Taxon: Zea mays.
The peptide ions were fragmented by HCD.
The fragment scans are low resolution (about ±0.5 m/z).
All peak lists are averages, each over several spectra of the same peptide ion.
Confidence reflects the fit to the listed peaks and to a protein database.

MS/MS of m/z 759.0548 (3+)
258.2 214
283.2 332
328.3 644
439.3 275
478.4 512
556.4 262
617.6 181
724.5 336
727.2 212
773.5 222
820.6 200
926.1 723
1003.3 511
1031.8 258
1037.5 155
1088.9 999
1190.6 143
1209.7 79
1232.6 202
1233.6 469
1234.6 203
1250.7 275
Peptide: VGGGGVEVGISLPVASGDMDRFR
Conf.: 90%
Other possibilities: -
Mods: none | Calculated mass: 2274.1427 Da | Stretches of unproven order: V6-E7, V8-L12, P13-D18, M19-D20, R21-R23
Interpreted peaks: 478.4 is y3 | 724.5 is y5 | 1250.7 is y11 | 1003.3 is y19^2 | 1031.8 is y20^2 | 1088.9 is y22^2 | 328.3 is b5 | 556.4 is b7 | 1037.5 is y9-NH3 | 1232.6 is y11-H2O | 1233.6 is y11-NH3 | 773.5 is y14-H2O^2 | 1234.6 is y11-NH3 13C